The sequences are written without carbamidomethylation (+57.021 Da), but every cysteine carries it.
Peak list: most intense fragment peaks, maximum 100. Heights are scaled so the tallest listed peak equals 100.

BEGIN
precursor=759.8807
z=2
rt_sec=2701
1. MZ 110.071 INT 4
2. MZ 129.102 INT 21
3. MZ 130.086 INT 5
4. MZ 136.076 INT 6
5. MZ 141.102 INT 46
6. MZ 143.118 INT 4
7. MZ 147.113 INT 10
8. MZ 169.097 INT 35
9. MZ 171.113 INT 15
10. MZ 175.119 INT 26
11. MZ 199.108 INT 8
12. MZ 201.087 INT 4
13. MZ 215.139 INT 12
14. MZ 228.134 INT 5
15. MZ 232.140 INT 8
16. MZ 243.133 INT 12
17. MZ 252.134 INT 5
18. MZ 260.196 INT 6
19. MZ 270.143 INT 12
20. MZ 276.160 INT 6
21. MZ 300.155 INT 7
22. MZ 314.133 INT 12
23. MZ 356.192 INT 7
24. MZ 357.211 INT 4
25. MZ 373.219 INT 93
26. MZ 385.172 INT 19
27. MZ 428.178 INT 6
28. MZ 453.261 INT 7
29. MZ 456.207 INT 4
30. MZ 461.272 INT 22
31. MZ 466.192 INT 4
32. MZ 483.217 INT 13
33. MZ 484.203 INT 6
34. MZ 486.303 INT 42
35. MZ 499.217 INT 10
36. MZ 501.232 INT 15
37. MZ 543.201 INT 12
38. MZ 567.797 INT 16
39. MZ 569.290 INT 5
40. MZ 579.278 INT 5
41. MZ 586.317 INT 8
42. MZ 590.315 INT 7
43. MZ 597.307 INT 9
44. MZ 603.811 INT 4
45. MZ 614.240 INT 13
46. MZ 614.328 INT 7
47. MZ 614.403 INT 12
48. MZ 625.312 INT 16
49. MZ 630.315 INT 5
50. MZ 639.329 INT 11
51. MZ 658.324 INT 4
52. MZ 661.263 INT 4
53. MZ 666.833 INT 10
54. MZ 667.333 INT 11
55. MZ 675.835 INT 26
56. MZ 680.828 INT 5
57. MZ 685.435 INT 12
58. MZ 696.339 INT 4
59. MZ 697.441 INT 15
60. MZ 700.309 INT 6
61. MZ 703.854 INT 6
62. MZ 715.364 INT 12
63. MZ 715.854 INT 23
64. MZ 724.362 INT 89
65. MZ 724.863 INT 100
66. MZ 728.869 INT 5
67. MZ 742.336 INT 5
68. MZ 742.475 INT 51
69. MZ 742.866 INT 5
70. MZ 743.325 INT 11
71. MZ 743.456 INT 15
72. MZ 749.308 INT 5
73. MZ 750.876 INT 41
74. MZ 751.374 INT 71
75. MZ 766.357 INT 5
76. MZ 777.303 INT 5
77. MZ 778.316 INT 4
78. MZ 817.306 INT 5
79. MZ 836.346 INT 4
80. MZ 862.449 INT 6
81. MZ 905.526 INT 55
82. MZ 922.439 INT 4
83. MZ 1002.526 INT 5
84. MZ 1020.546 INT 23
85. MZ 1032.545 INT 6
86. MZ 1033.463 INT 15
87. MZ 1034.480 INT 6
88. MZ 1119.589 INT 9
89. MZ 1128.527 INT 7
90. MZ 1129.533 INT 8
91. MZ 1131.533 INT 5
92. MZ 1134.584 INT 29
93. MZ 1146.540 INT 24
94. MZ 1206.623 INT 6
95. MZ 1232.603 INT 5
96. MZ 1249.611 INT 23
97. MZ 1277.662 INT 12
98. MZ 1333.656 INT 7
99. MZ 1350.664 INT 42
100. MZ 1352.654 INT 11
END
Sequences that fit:
  APTDNDYGAKLPTR, probability 0.99
Mods: none
Elemental formula: C65H103N19O23
Monoisotopic mass: 1517.7474 Da
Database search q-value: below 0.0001
Order not fixed by the main ion series: P12-T13
Fragment annotation: y13++ 13C = 724.863, y3+ = 373.219, y13++ = 724.362, precursor-NH3++ = 751.374, y8+ = 905.526, a2+ = 141.102, y12+ = 1350.664, y4+ = 486.303, precursor-H2O++ = 750.876, b2+ = 169.097, y10+ = 1134.584, y1+ = 175.119, y12++ = 675.835, b11+ = 1146.540, y13-NH3++ = 715.854, y9+ = 1020.546, y11+ = 1249.611, b4+ = 385.172, y10++ = 567.797, y11++ = 625.312, PT-CO internal = 171.113, b10+ = 1033.463, b6+ = 614.240, b3+ = 270.143, y6+ = 685.435, y5+ = 614.403, PTD internal = 314.133, PTDND internal = 543.201, y13-H2O++ = 715.364, y12-H2O++ 13C = 667.333, y12-H2O++ = 666.833, b5+ = 499.217, PT internal = 199.108, b11-H2O+ 13C = 1129.533, b11-H2O+ = 1128.527, y3-NH3+ = 356.192, y8++ = 453.261, Imm-Y = 136.076, PTDN internal = 428.178, y9-H2O+ = 1002.526, a7+ = 749.308, b7+ = 777.303, y11-NH3+ = 1232.603, b3-H2O+ = 252.134, b8-NH3+ = 817.306

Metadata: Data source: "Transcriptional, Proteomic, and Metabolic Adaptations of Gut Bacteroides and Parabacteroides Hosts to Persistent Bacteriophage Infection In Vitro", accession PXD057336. Digestion enzyme: trypsin. The mass spectrometer used was Orbitrap Exploris 480, with HCD as the fragmentation method.